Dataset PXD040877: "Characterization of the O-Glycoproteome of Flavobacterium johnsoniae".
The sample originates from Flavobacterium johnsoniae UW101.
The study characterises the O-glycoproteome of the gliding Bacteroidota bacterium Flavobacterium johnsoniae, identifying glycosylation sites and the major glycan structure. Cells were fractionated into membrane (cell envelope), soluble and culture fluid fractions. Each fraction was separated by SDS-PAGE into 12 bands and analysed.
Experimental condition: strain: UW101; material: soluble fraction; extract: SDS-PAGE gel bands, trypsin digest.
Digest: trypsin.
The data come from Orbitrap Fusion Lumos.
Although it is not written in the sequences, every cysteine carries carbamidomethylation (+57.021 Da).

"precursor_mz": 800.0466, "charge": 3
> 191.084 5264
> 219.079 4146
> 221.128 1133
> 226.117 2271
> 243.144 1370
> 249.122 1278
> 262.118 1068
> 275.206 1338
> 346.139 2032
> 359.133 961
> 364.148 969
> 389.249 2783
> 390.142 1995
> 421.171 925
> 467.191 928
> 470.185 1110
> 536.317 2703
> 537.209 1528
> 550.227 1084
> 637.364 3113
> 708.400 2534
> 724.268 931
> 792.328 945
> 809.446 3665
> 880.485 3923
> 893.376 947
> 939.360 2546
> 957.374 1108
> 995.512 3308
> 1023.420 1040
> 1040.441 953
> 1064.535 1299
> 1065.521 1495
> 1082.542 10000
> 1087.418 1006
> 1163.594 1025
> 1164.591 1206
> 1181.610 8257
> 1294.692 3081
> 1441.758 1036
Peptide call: M(+15.99)AGNFGFDTFIVSDATATFNKK - firm
Modifications: oxidation on M1 | Monoisotopic mass: 2397.1311 Da | Error: -5.5 ppm | Matched intensity: 93% | Taxon: Flavobacterium johnsoniae | Order not shown by the fragments: M1-A2, G3-N4, G6-T9
Assigned peaks: y2 (275.206) | y3 (389.249) | y4 (536.317) | y5 (637.364) | y6 (708.400) | y7 (809.446) | y8 (880.485) | y9 (995.512) | y10 (1082.542) | y11 (1181.610) | y12 (1294.692) | y13 (1441.758) | b2 (219.079) | b4 (390.142) | b5 (537.209) | b9 (957.374) | y10-H2O (1064.535) | y10-NH3 (1065.521) | y11-H2O (1163.594) | y11-NH3 (1164.591) | b7-NH3 (724.268) | b8-CH4SO (792.328) | b9-CH4SO (893.376) | b9-H2O (939.360) | b10-CH4SO (1040.441) | b10-NH3 (1087.418) | a2 (191.084) | internal TF-CO (221.128) | internal NK (243.144) | internal TF (249.122) | internal NF (262.118) | internal FDT-H2O (346.139) | internal FDT (364.148) | internal GFDT (421.171) | internal FGFD (467.191)